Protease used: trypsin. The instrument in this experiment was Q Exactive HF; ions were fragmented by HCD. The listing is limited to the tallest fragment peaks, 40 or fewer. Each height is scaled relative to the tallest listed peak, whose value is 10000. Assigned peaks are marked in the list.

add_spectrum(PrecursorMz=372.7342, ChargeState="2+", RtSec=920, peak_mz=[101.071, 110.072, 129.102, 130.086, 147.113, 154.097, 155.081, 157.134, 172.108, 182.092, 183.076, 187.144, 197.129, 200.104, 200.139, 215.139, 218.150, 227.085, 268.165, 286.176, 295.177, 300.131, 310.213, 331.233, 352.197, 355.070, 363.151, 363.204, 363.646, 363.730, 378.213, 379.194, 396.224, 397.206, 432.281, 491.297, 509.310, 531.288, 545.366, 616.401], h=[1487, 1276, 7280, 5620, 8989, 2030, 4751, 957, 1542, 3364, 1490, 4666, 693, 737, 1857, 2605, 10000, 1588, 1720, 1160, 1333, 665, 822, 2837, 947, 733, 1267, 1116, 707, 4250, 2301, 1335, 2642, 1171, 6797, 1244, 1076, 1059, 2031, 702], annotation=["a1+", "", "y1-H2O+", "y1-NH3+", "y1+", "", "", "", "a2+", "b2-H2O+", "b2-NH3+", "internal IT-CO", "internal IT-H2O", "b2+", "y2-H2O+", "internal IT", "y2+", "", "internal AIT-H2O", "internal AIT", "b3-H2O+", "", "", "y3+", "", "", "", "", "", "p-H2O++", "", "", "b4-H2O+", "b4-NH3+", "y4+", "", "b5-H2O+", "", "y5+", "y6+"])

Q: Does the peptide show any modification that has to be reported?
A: No.

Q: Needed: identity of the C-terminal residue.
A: Lysine (K)

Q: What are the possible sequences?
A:
1. QAITIAK (confidence 0.99)

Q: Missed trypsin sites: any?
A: None were missed.

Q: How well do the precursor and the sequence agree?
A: m/z calculated: 372.7343. Resulting error: -0.4 ppm.